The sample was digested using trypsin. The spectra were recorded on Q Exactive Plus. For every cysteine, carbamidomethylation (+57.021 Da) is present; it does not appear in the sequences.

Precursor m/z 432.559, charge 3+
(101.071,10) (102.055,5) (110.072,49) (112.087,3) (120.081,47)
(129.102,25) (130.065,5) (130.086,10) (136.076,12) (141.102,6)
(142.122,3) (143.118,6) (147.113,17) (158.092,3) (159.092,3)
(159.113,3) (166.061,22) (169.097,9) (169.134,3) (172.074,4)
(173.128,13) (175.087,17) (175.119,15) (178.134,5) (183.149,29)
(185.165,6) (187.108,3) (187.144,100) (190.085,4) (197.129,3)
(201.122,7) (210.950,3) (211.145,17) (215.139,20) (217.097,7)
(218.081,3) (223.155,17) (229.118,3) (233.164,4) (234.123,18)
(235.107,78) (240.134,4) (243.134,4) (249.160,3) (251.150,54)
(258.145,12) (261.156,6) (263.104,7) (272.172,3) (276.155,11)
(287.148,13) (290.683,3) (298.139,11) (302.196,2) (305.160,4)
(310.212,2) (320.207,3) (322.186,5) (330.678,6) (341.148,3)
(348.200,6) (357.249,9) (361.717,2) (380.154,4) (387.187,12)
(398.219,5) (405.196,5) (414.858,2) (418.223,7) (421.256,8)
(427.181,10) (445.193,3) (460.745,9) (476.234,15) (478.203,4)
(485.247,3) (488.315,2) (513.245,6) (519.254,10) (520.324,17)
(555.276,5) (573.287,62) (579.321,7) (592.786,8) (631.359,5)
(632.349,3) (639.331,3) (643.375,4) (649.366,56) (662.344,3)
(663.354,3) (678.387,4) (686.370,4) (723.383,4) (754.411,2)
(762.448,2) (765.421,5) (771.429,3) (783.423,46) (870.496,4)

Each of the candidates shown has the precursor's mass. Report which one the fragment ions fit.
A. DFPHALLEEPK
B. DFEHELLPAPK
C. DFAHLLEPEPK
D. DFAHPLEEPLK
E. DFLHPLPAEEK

Select E (DFLHPLPAEEK). Matched b and y fragment ions: 3 for A, 2 for B, 3 for C, 3 for D and 12 for E.

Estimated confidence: almost certain
Matched peaks: a_2 = 235.11, y_5 = 573.29, immonium H = 110.07, immonium F = 120.08, y_7 = 783.42, y_1-H2O = 129.10, y_1 = 147.11, y_4 = 476.23, y_5++ = 287.15, y_2-H2O = 258.15, y_3-H2O = 387.19, internal-PAE = 298.14, y_2 = 276.16, internal-PAEE = 427.18, y_1-NH3 = 130.09, y_8++ = 460.75, b_2 = 263.10, internal-LHP = 348.20, b_4 = 513.25, internal-FLH = 398.22, immonium E = 102.06, y_5-H2O = 555.28, y_3 = 405.20, y_6 = 686.37, b_6 = 723.38, a_4 = 485.25